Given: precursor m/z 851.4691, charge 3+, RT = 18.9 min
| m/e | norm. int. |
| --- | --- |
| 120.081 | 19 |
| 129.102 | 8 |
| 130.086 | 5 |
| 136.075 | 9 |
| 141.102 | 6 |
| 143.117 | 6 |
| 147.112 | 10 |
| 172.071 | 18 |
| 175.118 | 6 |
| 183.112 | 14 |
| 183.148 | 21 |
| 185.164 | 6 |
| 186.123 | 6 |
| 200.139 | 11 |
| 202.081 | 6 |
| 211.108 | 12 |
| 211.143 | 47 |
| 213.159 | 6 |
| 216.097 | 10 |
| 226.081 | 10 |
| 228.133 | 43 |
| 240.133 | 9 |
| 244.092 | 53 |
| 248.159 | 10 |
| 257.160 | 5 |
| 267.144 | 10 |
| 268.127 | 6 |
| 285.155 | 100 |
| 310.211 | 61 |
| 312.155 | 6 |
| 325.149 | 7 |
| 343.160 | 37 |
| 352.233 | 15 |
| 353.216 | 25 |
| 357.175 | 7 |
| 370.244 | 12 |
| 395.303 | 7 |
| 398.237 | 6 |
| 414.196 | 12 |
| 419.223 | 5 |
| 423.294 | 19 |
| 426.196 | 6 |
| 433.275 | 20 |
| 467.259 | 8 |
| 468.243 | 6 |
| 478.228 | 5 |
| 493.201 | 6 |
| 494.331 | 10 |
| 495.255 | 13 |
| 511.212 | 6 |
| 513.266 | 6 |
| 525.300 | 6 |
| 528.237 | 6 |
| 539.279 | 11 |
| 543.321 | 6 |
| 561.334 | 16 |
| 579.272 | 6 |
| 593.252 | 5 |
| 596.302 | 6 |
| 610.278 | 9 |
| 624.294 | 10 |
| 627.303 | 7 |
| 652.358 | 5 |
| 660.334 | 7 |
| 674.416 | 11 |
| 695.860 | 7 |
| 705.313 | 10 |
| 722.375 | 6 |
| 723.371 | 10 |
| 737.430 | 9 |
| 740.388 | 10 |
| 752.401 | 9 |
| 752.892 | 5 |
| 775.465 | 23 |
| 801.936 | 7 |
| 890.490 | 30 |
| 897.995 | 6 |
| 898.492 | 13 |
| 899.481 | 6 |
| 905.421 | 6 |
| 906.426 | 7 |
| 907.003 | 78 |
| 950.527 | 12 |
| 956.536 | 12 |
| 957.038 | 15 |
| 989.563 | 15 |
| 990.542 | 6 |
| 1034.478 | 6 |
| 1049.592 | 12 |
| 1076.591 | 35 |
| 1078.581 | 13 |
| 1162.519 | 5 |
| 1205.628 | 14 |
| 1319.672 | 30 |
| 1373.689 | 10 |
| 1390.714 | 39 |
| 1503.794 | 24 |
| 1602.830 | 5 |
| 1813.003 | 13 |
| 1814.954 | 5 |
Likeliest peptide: INGINEVPLVIANESVDTLQK[+57.0215]TK (0.90)
Calculated mass: 2551.3857 Da; Matched intensity: 77%; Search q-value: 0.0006; Source protein: Large ribosomal subunit protein uL4 (rpl4, Q54Z69); Measured neutral mass: 2551.385 Da
Annotation:
285.155 → b3
907.003 → y16^2
310.211 → internal-VPL
244.092 → internal-NE
211.143 → internal-PL
228.133 → b2
1390.714 → y12
343.160 → internal-NEV
1076.591 → y9
890.490 → y7
1319.672 → y11
1503.794 → y13
775.465 → y6
183.148 → internal-PL-CO
433.275 → y3
423.294 → internal-PLVI
172.071 → internal-NG
561.334 → y4
989.563 → y8
957.038 → y17^2+i
1205.628 → y10
1813.003 → y16
898.492 → y16-NH3^2
495.255 → b5-NH3
370.244 → a4
211.108 → b2-NH3
950.527 → b9
1049.592 → b10
956.536 → y17^2
414.196 → internal-GINE
200.139 → a2
674.416 → y5
494.331 → internal-PLVIA
147.112 → y1
248.159 → y2
740.388 → b7
624.294 → b6-NH3
267.144 → b3-H2O
226.081 → internal-NE-H2O
216.097 → internal-NE-CO
723.371 → b7-NH3
1373.689 → y12-NH3
752.401 → y13^2
129.102 → y1-H2O
801.936 → y14^2
695.860 → y12^2
325.149 → internal-NEV-H2O
357.175 → internal-INE
660.334 → y11^2
268.127 → b3-NH3
185.164 → internal-LV-CO
398.237 → b4
722.375 → b7-H2O
897.995 → y16-H2O^2
213.159 → internal-LV
543.321 → y4-H2O
257.160 → a3
130.086 → y1-NH3

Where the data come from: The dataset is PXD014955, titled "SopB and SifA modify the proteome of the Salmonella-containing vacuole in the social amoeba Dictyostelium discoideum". Organisms in this study: Dictyostelium discoideum and Salmonella enterica subsp. enterica serovar Typhimurium str. 14028S. Conditions of this sample: fraction: gel slice 6. The digesting enzyme was trypsin. Instrument and fragmentation method: Q Exactive, HCD.